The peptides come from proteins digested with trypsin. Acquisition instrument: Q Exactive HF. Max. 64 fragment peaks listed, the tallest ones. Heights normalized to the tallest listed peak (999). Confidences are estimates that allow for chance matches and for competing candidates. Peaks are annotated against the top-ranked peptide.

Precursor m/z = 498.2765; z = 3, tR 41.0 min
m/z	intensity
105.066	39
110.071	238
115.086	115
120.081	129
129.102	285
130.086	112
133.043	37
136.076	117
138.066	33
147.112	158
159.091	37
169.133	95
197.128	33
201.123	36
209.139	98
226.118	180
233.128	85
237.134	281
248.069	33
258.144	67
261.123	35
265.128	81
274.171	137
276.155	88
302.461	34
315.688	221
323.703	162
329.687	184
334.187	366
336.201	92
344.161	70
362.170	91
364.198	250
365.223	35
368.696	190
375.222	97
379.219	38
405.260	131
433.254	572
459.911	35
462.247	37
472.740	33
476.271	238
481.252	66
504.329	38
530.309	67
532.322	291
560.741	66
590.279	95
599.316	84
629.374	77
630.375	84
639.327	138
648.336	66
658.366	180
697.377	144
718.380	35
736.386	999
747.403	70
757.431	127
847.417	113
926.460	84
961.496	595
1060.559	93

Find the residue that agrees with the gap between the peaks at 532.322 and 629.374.
Difference 97.052, in line with proline (P) (residue mass 97.053).

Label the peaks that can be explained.
147.112 = y(1) | 276.155 = y(2) | 375.222 = y(3) | 476.271 = y(4) | 639.327 = y(5) | 736.386 = y(6) | 368.696 = y(6)^2 | 961.496 = y(8) | 481.252 = y(8)^2 | 1060.559 = y(9) | 599.316 = y(10)^2 | 697.377 = y(12)^2 | 197.128 = b(2) | 433.254 = b(4) | 532.322 = b(5) | 629.374 = b(6) | 757.431 = b(7) | 379.219 = b(7)^2 | 129.102 = y(1)-18 | 130.086 = y(1)-17 | 258.144 = y(2)-18 | 718.380 = y(6)-18 | 847.417 = y(7)-17 | 472.740 = y(8)-17^2 | 169.133 = a(2) | 405.260 = a(4) | 504.329 = a(5) | 201.123 = internal TV | 209.139 = internal VH-28 | 226.118 = internal PQ | 233.128 = internal PY-28 | 237.134 = internal VH | 261.123 = internal PY | 334.187 = internal PVH | 336.201 = internal VHV | 344.161 = internal PYT-18 | 362.170 = internal PYT | 462.247 = internal HVPQ | 530.309 = internal PVHVP | 590.279 = internal PYTVE | 658.366 = internal PVHVPQ | 110.071 = immonium H | 136.076 = immonium Y

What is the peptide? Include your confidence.
VPVHVPQPYTVEK (0.99)

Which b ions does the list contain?
b2, b4, b5, b6 and b7.

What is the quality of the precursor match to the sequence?
By calculation the m/z is 498.2768, which means an error of -0.6 ppm.

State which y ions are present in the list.
y1, y2, y3, y4, y5, y6, y8, y9, y10 and y12.